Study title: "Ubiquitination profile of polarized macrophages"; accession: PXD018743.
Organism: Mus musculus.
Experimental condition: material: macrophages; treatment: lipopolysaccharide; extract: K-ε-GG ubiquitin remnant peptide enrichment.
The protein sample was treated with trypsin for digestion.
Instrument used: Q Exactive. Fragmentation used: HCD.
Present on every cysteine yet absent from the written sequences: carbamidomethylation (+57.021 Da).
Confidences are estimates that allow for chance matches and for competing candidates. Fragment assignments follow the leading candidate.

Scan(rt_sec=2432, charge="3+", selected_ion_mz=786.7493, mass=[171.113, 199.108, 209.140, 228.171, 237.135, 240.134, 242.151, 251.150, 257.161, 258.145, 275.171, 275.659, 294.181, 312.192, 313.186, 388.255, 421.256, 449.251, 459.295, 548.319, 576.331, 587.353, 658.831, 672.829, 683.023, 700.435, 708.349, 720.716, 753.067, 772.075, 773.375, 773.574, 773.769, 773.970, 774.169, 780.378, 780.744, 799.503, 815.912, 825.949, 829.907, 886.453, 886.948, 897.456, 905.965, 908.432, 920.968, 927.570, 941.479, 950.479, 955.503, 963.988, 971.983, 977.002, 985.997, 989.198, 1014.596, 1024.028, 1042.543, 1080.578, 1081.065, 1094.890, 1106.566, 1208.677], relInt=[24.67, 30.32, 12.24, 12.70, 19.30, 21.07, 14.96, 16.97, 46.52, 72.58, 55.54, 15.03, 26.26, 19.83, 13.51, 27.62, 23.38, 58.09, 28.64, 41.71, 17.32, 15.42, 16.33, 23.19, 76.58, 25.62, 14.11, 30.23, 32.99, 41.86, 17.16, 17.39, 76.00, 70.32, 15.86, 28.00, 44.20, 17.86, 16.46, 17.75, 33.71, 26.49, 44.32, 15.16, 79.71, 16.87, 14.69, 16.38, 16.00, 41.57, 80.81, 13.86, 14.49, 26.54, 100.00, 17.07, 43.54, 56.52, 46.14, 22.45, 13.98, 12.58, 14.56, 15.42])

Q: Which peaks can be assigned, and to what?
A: y2 = 275.171; y3 = 388.255; y4 = 459.295; y5 = 587.353; y5^2 = 294.181; y6 = 700.435; y7 = 799.503; y8 = 927.570; y9 = 1014.596; y10^2 = 576.331; y11 = 1208.677; y14^2 = 825.949; y15^2 = 905.965; y16^2 = 955.503; y17^2 = 1024.028; y17^3 = 683.023; y18^2 = 1080.578; y18^3 = 720.716; y19^3 = 753.067; b2 = 199.108; b3 = 312.192; b4 = 449.251; b5 = 548.319; b6 = 708.349; b8 = 908.432; b11^2 = 672.829; b13^2 = 780.378; b14^2 = 829.907; b15^2 = 886.453; b16^2 = 950.479; b17^2 = 985.997; b18^2 = 1042.543; b19^2 = 1106.566; y2-18 = 257.161; y2-17 = 258.145; y15-17^2 = 897.456; b16-18^2 = 941.479; b17-18^2 = 977.002; a2 = 171.113; a4 = 421.256; prec-18^3 = 780.744; int HV-28 = 209.140; int HV = 237.135; int LQ = 242.151; int LH = 251.150; int LQA = 313.186; b15^2 iso1 = 886.948

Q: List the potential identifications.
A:
1. TPLHVCAEK[GG]GHSQVLQAIQK [99%]